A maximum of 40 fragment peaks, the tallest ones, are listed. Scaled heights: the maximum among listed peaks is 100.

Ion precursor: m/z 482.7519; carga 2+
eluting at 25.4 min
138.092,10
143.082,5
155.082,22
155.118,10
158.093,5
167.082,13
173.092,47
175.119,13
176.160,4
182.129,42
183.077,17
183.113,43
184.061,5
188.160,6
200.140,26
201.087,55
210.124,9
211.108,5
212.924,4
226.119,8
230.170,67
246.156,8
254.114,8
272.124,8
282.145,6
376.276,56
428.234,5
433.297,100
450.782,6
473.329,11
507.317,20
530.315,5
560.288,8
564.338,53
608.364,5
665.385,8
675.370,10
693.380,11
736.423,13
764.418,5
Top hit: EAAEMGK[TMT6plex]
Chance of being right: 99%
Monoisotopic mass: 963.4898 Da
Precursor mass error: -0.6 ppm
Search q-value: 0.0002
Precursor neutral mass: 963.489 Da
What each peak is:
y1	376.276
y2	433.297
y3	564.338
y4	693.380
y5	764.418
b2	201.087
b3	272.124
y4-H2O	675.370
b2-H2O	183.077
b3-H2O	254.114
a2	173.092
internal AA	143.082
intact tag	230.170

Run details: Organism: Mus musculus. Mice were colonized from birth with the minimal microbiota Oligo-MM with or without Extibacter muris and fed a low-fat or high-fat diet for eight weeks. Liver proteomes were measured by TMT-labelled untargeted proteomics to assess the effect of E. muris colonization. Sample details: material: liver. The protein sample was treated with trypsin for digestion. The instrument used was Q Exactive HF.